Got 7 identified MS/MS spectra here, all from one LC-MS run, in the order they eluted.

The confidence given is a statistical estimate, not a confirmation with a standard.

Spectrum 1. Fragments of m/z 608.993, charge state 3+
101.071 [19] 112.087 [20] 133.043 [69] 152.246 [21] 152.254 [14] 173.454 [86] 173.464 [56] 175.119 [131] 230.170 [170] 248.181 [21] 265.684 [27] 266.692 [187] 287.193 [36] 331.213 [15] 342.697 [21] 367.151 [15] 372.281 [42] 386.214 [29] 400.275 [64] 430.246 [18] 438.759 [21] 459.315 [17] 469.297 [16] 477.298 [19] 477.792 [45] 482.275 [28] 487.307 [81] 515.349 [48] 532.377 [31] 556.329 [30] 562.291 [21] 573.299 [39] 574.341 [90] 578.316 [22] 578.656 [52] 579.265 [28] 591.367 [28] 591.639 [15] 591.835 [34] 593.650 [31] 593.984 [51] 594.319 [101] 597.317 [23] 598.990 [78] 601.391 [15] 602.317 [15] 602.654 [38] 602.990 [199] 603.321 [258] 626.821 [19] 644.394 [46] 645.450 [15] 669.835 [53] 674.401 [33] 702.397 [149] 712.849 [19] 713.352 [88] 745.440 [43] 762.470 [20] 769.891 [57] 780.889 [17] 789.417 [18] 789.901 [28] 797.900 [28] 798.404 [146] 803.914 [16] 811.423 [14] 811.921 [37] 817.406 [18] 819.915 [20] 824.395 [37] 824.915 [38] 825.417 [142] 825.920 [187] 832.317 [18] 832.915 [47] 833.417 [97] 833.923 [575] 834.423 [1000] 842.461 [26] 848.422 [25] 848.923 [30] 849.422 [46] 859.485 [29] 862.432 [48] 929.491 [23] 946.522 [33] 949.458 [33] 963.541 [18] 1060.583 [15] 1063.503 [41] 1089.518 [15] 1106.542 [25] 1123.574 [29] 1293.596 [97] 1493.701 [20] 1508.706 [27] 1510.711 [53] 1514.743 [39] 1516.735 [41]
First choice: [TMT6plex]-GLSSQC[Carbamidomethyl]SNTEK[TMT6plex]R
Confidence in the match: 99%
Not ruled out: n/a
Modifications: a TMT 6/10/11-plex tag on the N-terminus, carbamidomethylation on C6 and a TMT 6/10/11-plex tag on K11 | Matched intensity: 39% | From protein: Semenogelin-2 (SEMG2, Q02383) | Residues: 154-165 | Residues the ladder does not order: none
Assigned peaks: 175.119 is y(1); 532.377 is y(2); 266.692 is y(2)++; 331.213 is y(3)++; 762.470 is y(4); 438.759 is y(5)++; 963.541 is y(6); 482.275 is y(6)++; 1123.574 is y(7); 562.291 is y(7)++; 669.835 is y(9)++; 713.352 is y(10)++; 769.891 is y(11)++; 287.193 is b(1); 400.275 is b(2); 487.307 is b(3); 574.341 is b(4); 702.397 is b(5); 862.432 is b(6); 949.458 is b(7); 1063.503 is b(8); 1293.596 is b(10); 515.349 is y(2)-NH3; 644.394 is y(3)-NH3; 745.440 is y(4)-NH3; 859.485 is y(5)-NH3; 430.246 is y(5)-NH3++; 946.522 is y(6)-NH3; 1106.542 is y(7)-NH3; 469.297 is b(3)-H2O; 556.329 is b(4)-H2O; 372.281 is a(2); 459.315 is a(3); 674.401 is a(5); 602.990 is precursor-H2O+++; 603.321 is precursor-NH3+++; 101.071 is imm Q; 112.087 is imm R-NH3; 133.043 is imm C(cam); 230.170 is intact tag

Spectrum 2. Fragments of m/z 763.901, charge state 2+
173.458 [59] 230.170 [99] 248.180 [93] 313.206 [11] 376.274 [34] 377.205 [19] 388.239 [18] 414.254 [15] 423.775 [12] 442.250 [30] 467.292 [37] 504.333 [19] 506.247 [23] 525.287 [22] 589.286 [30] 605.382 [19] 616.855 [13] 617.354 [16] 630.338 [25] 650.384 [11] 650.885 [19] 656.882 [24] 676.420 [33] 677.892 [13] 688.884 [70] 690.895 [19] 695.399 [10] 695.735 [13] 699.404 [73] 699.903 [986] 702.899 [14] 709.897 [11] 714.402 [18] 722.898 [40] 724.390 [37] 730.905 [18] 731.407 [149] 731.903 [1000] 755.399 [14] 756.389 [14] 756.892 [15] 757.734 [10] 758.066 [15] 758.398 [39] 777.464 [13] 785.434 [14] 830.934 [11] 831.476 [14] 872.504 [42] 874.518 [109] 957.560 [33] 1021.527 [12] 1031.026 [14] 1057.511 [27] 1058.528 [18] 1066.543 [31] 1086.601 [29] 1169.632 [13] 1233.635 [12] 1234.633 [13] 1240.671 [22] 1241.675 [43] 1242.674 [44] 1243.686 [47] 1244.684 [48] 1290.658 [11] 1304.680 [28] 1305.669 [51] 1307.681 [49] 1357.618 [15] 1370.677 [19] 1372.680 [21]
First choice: [TMT6plex]-M[Oxidation]EM[Oxidation]PTATQK[TMT6plex]
Confidence in the match: 90%
Not ruled out: n/a
Modifications: a TMT 6/10/11-plex tag on the N-terminus, oxidation on M1, oxidation on M3 and a TMT 6/10/11-plex tag on K9 | Matched intensity: 37% | From protein: Ropporin-1-like protein (ROPN1L, Q96C74) | Residues: 61-69 | Residues the ladder does not order: none
Assigned peaks: 376.274 is y(1); 504.333 is y(2); 605.382 is y(3); 676.420 is y(4); 777.464 is y(5); 874.518 is y(6); 377.205 is b(1); 506.247 is b(2); 957.560 is y(7)-CH4SO; 1086.601 is y(8)-CH4SO; 442.250 is b(2)-CH4SO; 589.286 is b(3)-CH4SO; 731.903 is precursor-CH4SO++; 230.170 is intact tag

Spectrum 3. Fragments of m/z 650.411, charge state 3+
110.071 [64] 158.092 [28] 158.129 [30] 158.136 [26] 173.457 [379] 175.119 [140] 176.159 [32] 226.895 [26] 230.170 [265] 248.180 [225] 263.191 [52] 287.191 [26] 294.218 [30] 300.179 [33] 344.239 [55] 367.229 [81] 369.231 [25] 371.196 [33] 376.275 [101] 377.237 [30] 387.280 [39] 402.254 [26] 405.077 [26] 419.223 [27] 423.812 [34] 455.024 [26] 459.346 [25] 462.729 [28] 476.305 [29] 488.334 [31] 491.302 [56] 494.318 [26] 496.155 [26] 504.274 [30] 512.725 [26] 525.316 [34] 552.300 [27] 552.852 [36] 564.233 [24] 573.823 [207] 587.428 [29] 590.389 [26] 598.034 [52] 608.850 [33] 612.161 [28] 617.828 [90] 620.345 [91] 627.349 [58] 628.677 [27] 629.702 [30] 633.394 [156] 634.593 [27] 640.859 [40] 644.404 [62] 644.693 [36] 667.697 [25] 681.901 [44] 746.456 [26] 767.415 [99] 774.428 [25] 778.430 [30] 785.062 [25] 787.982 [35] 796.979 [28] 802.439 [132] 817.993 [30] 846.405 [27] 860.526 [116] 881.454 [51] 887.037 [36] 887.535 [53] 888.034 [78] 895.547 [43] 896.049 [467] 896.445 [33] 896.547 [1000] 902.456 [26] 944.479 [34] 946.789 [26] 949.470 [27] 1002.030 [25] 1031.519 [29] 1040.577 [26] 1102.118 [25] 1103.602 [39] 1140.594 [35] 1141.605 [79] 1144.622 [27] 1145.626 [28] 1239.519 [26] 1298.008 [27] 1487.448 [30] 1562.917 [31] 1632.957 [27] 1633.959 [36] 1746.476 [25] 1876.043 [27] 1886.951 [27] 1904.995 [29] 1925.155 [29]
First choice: [TMT6plex]-K[TMT6plex]EEEELK[TMT6plex]K[TMT6plex]
Confidence in the match: 90%
Not ruled out: n/a
Modifications: a TMT 6/10/11-plex tag on the N-terminus, a TMT 6/10/11-plex tag on K1, a TMT 6/10/11-plex tag on K7 and a TMT 6/10/11-plex tag on K8 | Matched intensity: 11% | From protein: Early endosome antigen 1 (EEA1, Q15075) | Residues: 1202-1209 | Residues the ladder does not order: none
Assigned peaks: 376.275 is y(1); 423.812 is y(3)++; 488.334 is y(4)++; 552.852 is y(5)++; 681.901 is y(7)++; 587.428 is b(1); 294.218 is b(1)++; 1103.602 is b(5); 552.300 is b(5)++; 608.850 is b(6)++; 644.404 is precursor-H2O+++; 230.170 is intact tag

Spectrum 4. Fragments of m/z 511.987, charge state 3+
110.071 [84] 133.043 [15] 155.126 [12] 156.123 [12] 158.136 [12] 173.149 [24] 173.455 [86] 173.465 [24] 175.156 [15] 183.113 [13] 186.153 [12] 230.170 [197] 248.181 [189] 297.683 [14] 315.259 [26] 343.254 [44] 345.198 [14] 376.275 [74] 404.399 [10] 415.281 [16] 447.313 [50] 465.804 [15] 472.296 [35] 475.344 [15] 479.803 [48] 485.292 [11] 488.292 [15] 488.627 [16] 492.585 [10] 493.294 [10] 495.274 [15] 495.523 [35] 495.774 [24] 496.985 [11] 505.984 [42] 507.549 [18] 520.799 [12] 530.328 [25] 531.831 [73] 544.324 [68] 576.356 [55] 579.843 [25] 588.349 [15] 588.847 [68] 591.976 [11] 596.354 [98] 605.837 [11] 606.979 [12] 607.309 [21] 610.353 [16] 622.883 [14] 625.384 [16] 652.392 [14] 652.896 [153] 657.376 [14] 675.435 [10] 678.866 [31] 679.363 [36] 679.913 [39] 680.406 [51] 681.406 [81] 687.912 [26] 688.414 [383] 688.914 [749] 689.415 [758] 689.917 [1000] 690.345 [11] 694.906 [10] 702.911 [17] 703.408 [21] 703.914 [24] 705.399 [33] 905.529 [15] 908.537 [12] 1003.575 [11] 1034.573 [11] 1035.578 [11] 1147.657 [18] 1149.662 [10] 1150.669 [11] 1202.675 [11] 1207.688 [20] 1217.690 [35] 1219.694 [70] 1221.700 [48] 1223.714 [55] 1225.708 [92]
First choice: [TMT6plex]-LEK[TMT6plex]EEAK[TMT6plex]
Confidence in the match: 90%
Not ruled out: n/a
Modifications: a TMT 6/10/11-plex tag on the N-terminus, a TMT 6/10/11-plex tag on K3 and a TMT 6/10/11-plex tag on K7 | Matched intensity: 16% | From protein: cAMP-dependent protein kinase type I-alpha regulatory subunit (PRKAR1A, P10644) | Residues: 57-63 | Residues the ladder does not order: none
Assigned peaks: 376.275 is y(1); 447.313 is y(2); 576.356 is y(3); 705.399 is y(4); 531.831 is y(5)++; 596.354 is y(6)++; 343.254 is b(1); 472.296 is b(2); 415.281 is b(3)++; 479.803 is b(4)++; 544.324 is b(5)++; 579.843 is b(6)++; 315.259 is a(1); 505.984 is precursor-H2O+++; 230.170 is intact tag

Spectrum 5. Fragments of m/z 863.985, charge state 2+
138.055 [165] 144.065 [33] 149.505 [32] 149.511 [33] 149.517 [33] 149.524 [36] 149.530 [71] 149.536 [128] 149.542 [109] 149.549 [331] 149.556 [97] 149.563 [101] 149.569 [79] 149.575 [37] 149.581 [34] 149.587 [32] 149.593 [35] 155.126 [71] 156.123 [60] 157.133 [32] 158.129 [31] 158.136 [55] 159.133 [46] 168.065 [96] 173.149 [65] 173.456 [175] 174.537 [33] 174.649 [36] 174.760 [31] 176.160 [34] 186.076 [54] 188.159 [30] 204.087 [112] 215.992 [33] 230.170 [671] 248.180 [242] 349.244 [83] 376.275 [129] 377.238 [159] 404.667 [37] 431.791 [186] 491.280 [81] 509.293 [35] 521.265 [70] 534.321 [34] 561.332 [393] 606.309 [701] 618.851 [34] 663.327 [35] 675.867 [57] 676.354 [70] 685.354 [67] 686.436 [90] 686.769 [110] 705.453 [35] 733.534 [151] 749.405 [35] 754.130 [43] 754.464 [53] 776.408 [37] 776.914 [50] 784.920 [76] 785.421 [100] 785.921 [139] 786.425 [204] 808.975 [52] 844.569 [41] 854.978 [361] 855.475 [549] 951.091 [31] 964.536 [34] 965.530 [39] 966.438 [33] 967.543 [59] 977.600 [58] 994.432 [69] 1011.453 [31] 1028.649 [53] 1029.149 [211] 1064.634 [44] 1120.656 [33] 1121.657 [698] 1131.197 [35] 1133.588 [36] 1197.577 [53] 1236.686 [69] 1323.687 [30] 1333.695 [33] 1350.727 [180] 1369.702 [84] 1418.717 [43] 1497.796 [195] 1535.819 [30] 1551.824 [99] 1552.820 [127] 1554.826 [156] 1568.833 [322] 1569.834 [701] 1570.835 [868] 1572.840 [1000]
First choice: [TMT6plex]-FNDGSDEK[TMT6plex]K[TMT6plex]
Confidence in the match: 99%
Not ruled out: n/a
Modifications: a TMT 6/10/11-plex tag on the N-terminus, a TMT 6/10/11-plex tag on K8 and a TMT 6/10/11-plex tag on K9 | Matched intensity: 36% | From protein: ATP synthase F(1) complex subunit alpha, mitochondrial (ATP5F1A, P25705) | Residues: 232-240 | Residues the ladder does not order: D6-E7
Assigned peaks: 376.275 is y(1); 733.534 is y(2); 977.600 is y(4); 1064.634 is y(5); 1121.657 is y(6); 561.332 is y(6)++; 1236.686 is y(7); 618.851 is y(7)++; 1350.727 is y(8); 675.867 is y(8)++; 377.238 is b(1); 491.280 is b(2); 606.309 is b(3); 663.327 is b(4); 994.432 is b(7); 676.354 is b(8)++; 844.569 is y(3)-H2O; 349.244 is a(1); 966.438 is a(7); 854.978 is precursor-H2O++; 855.475 is precursor-NH3++; 230.170 is intact tag

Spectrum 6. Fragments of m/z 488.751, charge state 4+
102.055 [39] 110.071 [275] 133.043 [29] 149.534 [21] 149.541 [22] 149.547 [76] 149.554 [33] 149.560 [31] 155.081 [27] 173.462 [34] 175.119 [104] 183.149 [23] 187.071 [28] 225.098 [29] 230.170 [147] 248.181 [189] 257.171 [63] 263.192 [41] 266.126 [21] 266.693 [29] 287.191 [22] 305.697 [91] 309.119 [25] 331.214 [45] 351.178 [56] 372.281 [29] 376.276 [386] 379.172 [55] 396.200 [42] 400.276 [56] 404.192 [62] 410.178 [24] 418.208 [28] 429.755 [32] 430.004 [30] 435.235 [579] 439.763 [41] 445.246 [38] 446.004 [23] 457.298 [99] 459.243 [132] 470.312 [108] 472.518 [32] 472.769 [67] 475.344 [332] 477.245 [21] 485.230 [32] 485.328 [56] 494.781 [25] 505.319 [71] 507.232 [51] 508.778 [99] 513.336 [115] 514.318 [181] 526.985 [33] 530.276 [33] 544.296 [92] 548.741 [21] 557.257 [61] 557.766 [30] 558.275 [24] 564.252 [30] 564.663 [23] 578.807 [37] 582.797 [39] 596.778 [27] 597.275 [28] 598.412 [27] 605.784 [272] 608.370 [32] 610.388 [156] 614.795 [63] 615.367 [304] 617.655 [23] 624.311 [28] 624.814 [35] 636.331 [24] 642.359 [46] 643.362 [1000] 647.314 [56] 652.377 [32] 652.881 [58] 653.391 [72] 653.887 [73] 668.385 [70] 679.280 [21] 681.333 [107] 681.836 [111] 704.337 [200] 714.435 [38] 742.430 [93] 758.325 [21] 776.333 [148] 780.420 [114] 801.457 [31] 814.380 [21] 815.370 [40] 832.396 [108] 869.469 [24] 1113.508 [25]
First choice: [TMT6plex]-GLGGEVPGSHQGPDPYR
Confidence in the match: 99%
Not ruled out: n/a
Modifications: a TMT 6/10/11-plex tag on the N-terminus | Matched intensity: 51% | From protein: Transmembrane protein 205 (TMEM205, Q6UW68) | Residues: 125-141 | Residues the ladder does not order: G8-S9, P13-D14, P15-Y16
Assigned peaks: 175.119 is y(1); 435.235 is y(3); 647.314 is y(5); 704.337 is y(6); 832.396 is y(7); 485.230 is y(8)++; 1113.508 is y(10); 557.257 is y(10)++; 605.784 is y(11)++; 404.192 is y(11)+++; 287.191 is b(1); 400.276 is b(2); 457.298 is b(3); 514.318 is b(4); 643.362 is b(5); 742.430 is b(6); 418.208 is y(3)-NH3; 814.380 is y(7)-H2O; 815.370 is y(7)-NH3; 548.741 is y(10)-NH3++; 596.778 is y(11)-H2O++; 597.275 is y(11)-NH3++; 372.281 is a(2); 615.367 is a(5); 714.435 is a(6); 155.081 is internal-PG; 187.071 is internal-GE; 225.098 is internal-SH; 266.126 is internal-HQ; 379.172 is internal-PGSH; 410.178 is internal-GSHQ; 507.232 is internal-PGSHQ; 564.252 is internal-PGSHQG; 102.055 is imm E; 110.071 is imm H; 230.170 is intact tag

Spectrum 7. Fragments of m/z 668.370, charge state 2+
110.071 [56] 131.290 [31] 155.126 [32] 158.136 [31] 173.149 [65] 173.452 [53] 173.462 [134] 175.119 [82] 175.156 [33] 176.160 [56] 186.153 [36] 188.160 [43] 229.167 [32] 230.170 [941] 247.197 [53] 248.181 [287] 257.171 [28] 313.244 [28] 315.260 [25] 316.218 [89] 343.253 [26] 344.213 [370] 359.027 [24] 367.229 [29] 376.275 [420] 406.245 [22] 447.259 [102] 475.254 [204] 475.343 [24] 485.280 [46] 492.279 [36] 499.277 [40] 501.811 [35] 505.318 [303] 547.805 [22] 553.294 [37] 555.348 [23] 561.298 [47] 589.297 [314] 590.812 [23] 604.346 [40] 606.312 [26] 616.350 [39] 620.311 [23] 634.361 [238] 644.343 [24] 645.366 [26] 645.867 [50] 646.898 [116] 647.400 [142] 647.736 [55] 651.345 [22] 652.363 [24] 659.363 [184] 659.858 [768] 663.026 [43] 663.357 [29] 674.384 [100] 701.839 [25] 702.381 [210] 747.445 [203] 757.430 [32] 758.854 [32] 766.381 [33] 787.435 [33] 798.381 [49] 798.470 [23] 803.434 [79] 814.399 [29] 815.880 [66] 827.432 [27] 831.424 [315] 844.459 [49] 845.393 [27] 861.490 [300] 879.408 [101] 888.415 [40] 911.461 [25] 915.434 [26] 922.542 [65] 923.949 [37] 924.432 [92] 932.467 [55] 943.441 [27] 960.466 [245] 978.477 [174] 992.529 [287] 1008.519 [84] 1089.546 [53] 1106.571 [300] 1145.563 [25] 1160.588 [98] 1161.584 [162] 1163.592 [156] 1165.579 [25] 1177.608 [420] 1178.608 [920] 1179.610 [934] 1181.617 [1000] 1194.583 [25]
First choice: [TMT6plex]-NMNLEEK[TMT6plex]
Confidence in the match: 99%
Not ruled out: n/a
Modifications: a TMT 6/10/11-plex tag on the N-terminus and a TMT 6/10/11-plex tag on K7 | Matched intensity: 45% | From protein: Dynein regulatory complex subunit 2 (CCDC65, Q8IXS2) | Residues: 202-208 | Residues the ladder does not order: none
Assigned peaks: 376.275 is y(1); 505.318 is y(2); 634.361 is y(3); 747.445 is y(4); 861.490 is y(5); 992.529 is y(6); 344.213 is b(1); 475.254 is b(2); 589.297 is b(3); 702.381 is b(4); 831.424 is b(5); 960.466 is b(6); 616.350 is y(3)-H2O; 844.459 is y(5)-NH3; 814.399 is b(5)-NH3; 943.441 is b(6)-NH3; 316.218 is a(1); 447.259 is a(2); 561.298 is a(3); 674.384 is a(4); 803.434 is a(5); 932.467 is a(6); 659.363 is precursor-H2O++; 659.858 is precursor-NH3++; 230.170 is intact tag

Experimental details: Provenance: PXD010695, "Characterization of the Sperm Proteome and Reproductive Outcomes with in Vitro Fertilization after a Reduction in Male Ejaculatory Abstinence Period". The sample derives from Homo sapiens. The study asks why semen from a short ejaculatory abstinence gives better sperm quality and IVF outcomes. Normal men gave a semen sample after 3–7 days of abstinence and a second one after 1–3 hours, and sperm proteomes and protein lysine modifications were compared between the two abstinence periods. Experimental condition: material: sperm from semen; clinical group: normal. The enzyme used for digestion was trypsin. Instrument = Orbitrap Fusion; fragmentation = HCD.